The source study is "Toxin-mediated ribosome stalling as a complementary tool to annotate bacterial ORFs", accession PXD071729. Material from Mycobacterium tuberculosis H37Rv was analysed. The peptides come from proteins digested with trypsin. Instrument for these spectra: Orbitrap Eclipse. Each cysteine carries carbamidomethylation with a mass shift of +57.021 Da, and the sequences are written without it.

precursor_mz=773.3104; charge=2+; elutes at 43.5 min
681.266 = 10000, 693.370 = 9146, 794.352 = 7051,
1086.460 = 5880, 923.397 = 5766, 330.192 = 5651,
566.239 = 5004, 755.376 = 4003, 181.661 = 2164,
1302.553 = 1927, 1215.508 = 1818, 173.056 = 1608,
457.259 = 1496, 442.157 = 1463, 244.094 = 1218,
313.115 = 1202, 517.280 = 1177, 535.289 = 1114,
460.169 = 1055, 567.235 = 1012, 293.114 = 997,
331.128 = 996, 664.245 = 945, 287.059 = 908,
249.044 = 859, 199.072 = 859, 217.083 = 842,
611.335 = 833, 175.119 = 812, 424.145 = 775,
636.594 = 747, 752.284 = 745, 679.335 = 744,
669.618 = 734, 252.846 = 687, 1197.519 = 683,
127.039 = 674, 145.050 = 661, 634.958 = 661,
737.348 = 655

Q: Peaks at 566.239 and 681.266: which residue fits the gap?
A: gap=115.027; residue=asparagine (N) with deamidation; residue mass=115.027

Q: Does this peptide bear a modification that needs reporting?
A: Reportable modification: yes; deamidation on N9.

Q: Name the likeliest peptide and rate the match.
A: DGASEYEIN(+0.98)GSSCR
Estimated confidence: 0.99

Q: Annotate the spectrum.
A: [(173.056, "b2"), (175.119, "y1"), (199.072, "internal SE-H2O"), (217.083, "internal SE"), (244.094, "b3"), (293.114, "internal EY"), (313.115, "b4-H2O"), (331.128, "b4"), (442.157, "b5-H2O"), (460.169, "b5"), (566.239, "y5"), (664.245, "y6-NH3"), (681.266, "y6"), (752.284, "b7"), (794.352, "y7"), (923.397, "y8"), (1086.460, "y9"), (1215.508, "y10"), (1302.553, "y11")]

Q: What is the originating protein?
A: Chromosome partition protein Smc (smc, P9WGF3), residues 107 to 120.

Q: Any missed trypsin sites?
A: No site was missed.

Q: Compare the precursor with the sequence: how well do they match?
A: The deviation from the calculated m/z of 773.3097 is +0.9 ppm.

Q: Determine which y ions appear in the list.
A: y1, y5, y6, y7, y8, y9, y10 and y11.